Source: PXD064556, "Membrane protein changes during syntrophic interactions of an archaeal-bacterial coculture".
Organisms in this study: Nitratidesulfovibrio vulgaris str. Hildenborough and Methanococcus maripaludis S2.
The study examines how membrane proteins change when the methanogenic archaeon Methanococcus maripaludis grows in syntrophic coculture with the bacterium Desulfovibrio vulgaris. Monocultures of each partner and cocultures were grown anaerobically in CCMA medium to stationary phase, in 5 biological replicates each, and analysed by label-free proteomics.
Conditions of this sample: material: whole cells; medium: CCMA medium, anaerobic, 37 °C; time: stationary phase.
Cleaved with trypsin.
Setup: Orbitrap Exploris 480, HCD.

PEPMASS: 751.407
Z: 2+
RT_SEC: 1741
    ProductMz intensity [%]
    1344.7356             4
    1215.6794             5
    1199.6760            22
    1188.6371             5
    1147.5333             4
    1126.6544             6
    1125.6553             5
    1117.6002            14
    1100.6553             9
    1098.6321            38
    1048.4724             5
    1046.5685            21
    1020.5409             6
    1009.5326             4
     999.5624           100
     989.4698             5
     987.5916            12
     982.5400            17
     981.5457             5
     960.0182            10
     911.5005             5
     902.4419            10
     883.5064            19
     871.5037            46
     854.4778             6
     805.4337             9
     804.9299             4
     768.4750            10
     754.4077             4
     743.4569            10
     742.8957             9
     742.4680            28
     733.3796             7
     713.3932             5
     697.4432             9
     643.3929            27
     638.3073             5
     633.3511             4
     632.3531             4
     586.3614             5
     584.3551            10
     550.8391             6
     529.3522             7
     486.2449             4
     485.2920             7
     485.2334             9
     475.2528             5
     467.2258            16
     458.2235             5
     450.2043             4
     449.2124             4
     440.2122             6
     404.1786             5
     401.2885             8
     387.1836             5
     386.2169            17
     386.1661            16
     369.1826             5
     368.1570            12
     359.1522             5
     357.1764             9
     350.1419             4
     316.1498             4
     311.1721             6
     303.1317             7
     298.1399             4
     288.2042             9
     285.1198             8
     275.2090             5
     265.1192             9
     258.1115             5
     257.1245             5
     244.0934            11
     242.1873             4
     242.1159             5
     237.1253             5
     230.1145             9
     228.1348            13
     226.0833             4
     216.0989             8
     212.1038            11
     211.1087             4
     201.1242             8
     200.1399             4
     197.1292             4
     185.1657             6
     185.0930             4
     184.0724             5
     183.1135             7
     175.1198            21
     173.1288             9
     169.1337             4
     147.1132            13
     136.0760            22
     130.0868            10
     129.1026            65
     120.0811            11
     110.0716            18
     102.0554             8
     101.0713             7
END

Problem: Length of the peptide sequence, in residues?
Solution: 14 residues.

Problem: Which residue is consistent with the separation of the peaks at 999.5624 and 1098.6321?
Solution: Subtraction gives 99.0697, which matches the residue mass of valine (V) (99.0684).

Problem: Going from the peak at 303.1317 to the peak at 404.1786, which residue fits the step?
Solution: The gap equals 101.0469 and corresponds to threonine (T), which has a residue mass of 101.0477.

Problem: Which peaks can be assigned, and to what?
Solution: y1 +R at 175.1198, y2 +L at 288.2042, y3 +L at 401.2885, y4 +Q at 529.3522, y5 +N at 643.3929, y6 +V at 742.4680, y7 +E at 871.5037, y8 +Q at 999.5624, y9 +V at 1098.6321, y10 +T at 1199.6760, b4 at 303.1317, b5 +T at 404.1786, y7-NH3 at 854.4778, y8-H2O at 981.5457, y8-NH3 at 982.5400, b3-H2O at 184.0724, b4-H2O at 285.1198, b5-H2O at 386.1661, b6-H2O at 485.2334, precursor-NH3++ at 742.8957, internal VQE at 357.1764, internal TVQE at 458.2235, imm(Q) at 101.0713, imm(E) at 102.0554

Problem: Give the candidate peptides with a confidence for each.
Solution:
1. GSGTTVQEVNQLLR | very high, 99%

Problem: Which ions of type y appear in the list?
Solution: y1, y2, y3, y4, y5, y6, y7, y8, y9 and y10.

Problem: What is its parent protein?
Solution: Signal recognition particle protein (ffh, Q72DT9, Nitratidesulfovibrio vulgaris), residues 404 to 417.